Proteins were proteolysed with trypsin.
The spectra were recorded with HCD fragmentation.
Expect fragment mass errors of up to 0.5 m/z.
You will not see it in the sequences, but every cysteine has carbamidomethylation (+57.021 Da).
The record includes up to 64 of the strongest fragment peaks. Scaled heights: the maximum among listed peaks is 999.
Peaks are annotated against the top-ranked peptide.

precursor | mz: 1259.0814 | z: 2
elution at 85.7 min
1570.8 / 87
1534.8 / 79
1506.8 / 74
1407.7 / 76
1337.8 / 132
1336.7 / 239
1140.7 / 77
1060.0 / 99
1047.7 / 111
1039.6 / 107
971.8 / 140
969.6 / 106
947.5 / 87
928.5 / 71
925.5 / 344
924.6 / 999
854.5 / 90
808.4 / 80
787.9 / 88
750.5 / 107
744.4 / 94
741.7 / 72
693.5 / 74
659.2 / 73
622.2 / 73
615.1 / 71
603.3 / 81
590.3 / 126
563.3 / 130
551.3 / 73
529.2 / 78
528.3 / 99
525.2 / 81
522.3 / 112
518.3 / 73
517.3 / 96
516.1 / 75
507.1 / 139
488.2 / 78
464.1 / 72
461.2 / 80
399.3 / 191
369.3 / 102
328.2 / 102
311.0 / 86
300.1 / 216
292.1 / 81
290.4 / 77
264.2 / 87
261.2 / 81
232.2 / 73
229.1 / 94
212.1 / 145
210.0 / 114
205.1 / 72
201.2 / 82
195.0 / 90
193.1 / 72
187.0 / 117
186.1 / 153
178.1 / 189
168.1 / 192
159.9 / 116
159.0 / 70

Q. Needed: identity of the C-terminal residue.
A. Arginine, i.e. R.

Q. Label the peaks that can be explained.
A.
290.4 → y2 +DR
517.3 → y4 +VQ
924.6 → y7 +PYF
1039.6 → y8 +D
1336.7 → y11 +PEA
1570.8 → y13 +YA
1060.0 → y18^2
300.1 → b3 +DAL
399.3 → b4 +V
947.5 → b9
159.0 → a2
925.5 → y7+i
1337.8 → y11+i

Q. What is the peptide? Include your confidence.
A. {"DALVDFSAQYAPEADPYFVQDR": "firm"}